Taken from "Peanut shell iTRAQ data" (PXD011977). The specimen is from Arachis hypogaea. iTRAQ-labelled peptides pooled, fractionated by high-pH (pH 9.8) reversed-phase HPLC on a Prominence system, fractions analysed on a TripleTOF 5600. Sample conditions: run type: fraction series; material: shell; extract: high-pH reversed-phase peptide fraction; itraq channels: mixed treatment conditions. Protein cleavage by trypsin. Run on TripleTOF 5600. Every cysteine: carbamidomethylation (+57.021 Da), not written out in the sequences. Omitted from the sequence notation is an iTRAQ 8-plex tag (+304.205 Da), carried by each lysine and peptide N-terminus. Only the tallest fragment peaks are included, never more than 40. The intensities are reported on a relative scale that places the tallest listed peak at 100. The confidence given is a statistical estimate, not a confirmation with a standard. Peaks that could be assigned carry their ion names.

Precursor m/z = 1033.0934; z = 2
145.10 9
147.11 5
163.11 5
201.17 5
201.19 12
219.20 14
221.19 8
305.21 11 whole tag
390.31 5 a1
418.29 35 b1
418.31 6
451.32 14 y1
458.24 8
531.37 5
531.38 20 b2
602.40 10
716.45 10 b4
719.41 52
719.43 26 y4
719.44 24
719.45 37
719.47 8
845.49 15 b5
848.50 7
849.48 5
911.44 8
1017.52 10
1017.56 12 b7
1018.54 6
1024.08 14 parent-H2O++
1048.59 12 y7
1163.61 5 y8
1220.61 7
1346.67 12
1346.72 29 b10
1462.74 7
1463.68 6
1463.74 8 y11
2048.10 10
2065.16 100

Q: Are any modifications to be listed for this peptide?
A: The answer is no.

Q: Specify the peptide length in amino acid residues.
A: It has 14 residues.

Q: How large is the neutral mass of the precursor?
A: 2064.172 Da, i.e. (m/z − 1.00728) × 2.

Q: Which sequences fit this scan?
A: LLANEGDTVEPGNK, high, 99%